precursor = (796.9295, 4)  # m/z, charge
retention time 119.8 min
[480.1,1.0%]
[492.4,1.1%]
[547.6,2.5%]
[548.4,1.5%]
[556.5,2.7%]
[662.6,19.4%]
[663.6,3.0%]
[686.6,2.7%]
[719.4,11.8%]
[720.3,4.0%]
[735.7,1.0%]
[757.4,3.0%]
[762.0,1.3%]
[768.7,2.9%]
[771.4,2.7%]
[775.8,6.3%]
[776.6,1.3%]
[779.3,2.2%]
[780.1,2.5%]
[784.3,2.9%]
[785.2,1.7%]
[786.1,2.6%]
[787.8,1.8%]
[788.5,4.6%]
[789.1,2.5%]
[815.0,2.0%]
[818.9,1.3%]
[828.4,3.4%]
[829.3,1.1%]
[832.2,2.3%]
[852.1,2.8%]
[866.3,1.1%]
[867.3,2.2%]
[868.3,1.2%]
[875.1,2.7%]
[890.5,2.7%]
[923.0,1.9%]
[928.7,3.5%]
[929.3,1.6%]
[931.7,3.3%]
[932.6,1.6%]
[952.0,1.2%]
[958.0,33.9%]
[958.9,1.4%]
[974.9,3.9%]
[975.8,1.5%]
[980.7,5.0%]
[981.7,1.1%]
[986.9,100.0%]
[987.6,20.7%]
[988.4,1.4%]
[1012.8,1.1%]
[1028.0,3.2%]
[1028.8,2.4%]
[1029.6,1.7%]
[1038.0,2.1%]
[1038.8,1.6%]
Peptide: NLSSDDANVLVWHALLLPDQPPYHLK[+229.1629], 99%
Error: -1.0 ppm | Explained intensity: 56% | Cleavages seen: 4 of 25 | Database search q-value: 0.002 | From protein: Ubiquitin/ISG15-conjugating enzyme E2 L6 (UBE2L6, O14933) | Observed mass: 3183.689 Da | Residues the ladder does not order: N1-L2, S4-L16, P18-K26
Matched peaks:
y9^2	662.6
y23^3	958.0
y24^3	986.9
b16^2	875.1
y4-18	771.4
y10^2 or y16^3	719.4

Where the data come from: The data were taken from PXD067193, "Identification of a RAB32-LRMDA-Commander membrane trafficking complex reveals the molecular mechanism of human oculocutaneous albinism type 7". Species: Homo sapiens. Conditions of this sample: material: GFP-trap pulldown from cultured cells; treatment: GFP-trap pull-down; method: TMT 10plex, high-pH fractionated, SPS-MS3, Proteome Discoverer result file. The proteins underwent trypsin digestion. The fragments were produced by CID. Expect fragment mass errors of up to 0.5 m/z.